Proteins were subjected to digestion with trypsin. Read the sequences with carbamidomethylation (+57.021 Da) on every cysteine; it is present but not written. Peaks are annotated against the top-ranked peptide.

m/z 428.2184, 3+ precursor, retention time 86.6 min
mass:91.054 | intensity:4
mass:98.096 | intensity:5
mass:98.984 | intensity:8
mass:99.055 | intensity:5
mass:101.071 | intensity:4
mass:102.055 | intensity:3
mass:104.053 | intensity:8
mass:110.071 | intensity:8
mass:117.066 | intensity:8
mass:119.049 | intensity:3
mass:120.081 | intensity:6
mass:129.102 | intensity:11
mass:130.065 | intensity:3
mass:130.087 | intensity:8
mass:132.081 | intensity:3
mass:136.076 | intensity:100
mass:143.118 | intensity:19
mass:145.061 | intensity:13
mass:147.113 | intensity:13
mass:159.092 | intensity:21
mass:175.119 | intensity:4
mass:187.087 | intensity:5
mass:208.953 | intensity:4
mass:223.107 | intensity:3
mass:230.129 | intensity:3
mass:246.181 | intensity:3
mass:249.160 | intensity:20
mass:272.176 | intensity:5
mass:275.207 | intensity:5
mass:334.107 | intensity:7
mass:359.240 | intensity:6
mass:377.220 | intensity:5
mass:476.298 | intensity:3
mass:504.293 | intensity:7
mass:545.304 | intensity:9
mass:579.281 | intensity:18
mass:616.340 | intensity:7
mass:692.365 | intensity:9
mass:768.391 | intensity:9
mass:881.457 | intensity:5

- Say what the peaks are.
  147.113 [y1 +K] | 275.207 [y2 +K] | 768.391 [y6] | 145.061 [b2 +SG] | 129.102 [y1-H2O] | 130.087 [y1-NH3] | 117.066 [a2] | 101.071 [imm Q] | 136.076 [imm Y] | 159.092 [imm W]

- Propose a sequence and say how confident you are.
  SGAWLSYQDKK
Confidence in the match: 99%

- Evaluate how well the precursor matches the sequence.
  Error -1.5 ppm vs. calculated m/z 428.2191.

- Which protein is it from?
  Protein RecA (recA, P42445, Helicobacter pylori), residues 289 to 299.

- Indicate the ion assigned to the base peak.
  The peak at m/z 136.076 is the ion imm Y, which here means the immonium ion of tyrosine.